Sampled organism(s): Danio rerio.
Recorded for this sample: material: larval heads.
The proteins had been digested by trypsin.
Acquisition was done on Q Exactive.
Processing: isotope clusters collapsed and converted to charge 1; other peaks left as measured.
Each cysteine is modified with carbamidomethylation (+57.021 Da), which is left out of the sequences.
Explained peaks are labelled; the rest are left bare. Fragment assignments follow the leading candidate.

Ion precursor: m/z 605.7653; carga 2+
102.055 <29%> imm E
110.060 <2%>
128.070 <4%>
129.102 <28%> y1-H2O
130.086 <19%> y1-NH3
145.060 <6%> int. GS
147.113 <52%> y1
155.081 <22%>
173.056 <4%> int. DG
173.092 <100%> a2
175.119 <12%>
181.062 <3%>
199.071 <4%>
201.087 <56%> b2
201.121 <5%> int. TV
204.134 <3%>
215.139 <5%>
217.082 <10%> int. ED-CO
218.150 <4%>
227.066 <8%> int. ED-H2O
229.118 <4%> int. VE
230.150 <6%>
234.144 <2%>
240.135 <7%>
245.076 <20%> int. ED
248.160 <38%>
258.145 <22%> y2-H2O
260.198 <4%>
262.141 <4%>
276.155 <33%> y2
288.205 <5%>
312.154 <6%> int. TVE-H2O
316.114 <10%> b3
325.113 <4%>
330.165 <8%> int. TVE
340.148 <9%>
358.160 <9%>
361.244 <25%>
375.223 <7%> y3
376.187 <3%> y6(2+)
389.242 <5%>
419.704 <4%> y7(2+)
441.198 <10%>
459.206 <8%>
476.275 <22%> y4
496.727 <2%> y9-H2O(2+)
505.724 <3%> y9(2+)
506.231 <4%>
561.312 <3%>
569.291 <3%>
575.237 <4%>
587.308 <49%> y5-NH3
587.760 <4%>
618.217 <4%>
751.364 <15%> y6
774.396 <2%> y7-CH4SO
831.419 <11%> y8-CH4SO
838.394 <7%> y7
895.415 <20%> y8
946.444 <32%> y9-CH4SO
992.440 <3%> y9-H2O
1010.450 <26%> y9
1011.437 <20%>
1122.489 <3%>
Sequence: AEDGSM[Oxidation]QTVEK
Estimated confidence: very strong, 99%
Modifications: oxidation on M6; Calculated monoisotopic mass: 1209.5183 Da; Precursor error: -1.9 ppm; Bonds covered: 8 of 10; Organism: Danio rerio